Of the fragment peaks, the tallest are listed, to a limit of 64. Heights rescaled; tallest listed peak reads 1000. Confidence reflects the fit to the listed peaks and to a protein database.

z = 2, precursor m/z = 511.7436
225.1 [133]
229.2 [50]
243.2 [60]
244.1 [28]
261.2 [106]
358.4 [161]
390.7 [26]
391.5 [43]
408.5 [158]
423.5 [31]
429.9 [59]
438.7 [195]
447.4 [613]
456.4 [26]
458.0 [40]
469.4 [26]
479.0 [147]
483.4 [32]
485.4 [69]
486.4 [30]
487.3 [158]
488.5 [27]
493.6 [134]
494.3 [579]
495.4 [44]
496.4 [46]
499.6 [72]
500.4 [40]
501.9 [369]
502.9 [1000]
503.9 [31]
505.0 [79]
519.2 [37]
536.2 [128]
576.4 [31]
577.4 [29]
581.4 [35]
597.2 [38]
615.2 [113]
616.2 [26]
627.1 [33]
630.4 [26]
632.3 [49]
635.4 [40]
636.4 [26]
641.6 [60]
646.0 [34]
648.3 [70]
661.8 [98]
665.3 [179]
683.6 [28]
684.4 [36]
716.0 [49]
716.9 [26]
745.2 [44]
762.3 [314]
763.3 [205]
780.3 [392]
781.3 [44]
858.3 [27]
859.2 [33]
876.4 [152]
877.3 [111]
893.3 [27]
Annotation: y2+ at 261.2; y3+ at 408.5; y4+ at 536.2; y5+ at 665.3; y6+ at 780.3; y7++ at 447.4; b3+ at 358.4; b4+ at 487.3; b5+ at 615.2; b6+ at 762.3; b7+ at 876.4; y4-NH3+ at 519.2; y5-NH3+ at 648.3; b2-H2O+ at 225.1; b5-H2O+ at 597.2; b6-NH3+ at 745.2; b7-H2O+ at 858.3; b7-NH3+ at 859.2; parent-H2O++ at 502.9; b5+ isotope at 616.2; y6+ isotope at 781.3
Interpretation: (+42.01)-SLDEQFNK
Posterior probability: 0.99
Modified residues: acetylation on the N-terminus; Formula: C44H67N11O17; Theoretical neutral mass: 1021.4716 Da; Precursor error: +1.0 ppm; Matched intensity: 55%; Taxon: Bemisia tabaci

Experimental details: Sample from Bemisia tabaci. Recorded for this sample: material: whole adult insects; medium: cotton seedlings. The protease here was trypsin. Acquired on LTQ Orbitrap Velos. MS2 resolution: low (0.5 m/z tolerance).